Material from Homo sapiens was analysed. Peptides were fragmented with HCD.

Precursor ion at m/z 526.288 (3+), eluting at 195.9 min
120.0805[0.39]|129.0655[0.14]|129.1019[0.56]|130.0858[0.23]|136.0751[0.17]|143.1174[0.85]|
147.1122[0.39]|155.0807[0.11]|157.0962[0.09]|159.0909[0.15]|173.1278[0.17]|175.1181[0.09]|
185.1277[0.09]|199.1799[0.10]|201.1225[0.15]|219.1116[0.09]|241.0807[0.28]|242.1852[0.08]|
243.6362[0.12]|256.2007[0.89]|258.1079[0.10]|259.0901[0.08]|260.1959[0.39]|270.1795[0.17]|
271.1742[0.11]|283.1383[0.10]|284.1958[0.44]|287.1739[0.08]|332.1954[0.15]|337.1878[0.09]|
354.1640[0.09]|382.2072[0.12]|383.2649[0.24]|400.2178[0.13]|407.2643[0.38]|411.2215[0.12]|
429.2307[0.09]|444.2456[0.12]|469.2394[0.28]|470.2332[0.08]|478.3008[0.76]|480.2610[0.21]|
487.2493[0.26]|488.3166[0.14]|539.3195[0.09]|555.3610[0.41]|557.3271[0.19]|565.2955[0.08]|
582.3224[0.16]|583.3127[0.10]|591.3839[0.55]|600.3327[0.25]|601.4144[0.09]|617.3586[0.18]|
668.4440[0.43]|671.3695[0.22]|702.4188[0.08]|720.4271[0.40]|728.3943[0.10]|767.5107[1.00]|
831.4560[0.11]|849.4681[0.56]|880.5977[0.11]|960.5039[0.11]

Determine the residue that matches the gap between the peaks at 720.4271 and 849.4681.
That is a gap of 129.0410, so it matches glutamate (E) (residue mass 129.0426).

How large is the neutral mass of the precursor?
In daltons, 1575.842, from (m/z − 1.00728) × 3.

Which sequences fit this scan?
(carb)-KVESLQEEIAFLK
ID confidence: 99%

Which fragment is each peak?
120.08	F immonium
129.10	y1-H2O
130.09	y1-NH3
147.11	y1
173.13	SL-CO internal
185.13	IA internal
201.12	SL internal
219.11	AF internal
241.08	EE-H2O internal
242.19	y2-H2O
258.11	QE internal
259.09	EE internal
260.20	y2
271.17	b2
332.20	IAF internal
382.21	b3-H2O
400.22	b3
407.26	y3
429.23	VESL internal
469.24	b4-H2O
478.30	y4
480.26	y8-H2O++
487.25	b4
582.32	b5-H2O
591.38	y5
600.33	b5
702.42	y6-H2O
720.43	y6
728.39	b6
831.46	y7-H2O
849.47	y7
960.50	y8-NH3

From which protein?
Vimentin (VIM, P08670), residues 223 to 235.

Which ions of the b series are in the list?
b2, b3, b4, b5 and b6.

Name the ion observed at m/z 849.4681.
Ion y7 is the peak at m/z 849.4681: the last 7 residues (EEIAFLK), charge 1+.

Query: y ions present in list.
y1, y2, y3, y4, y5, y6 and y7.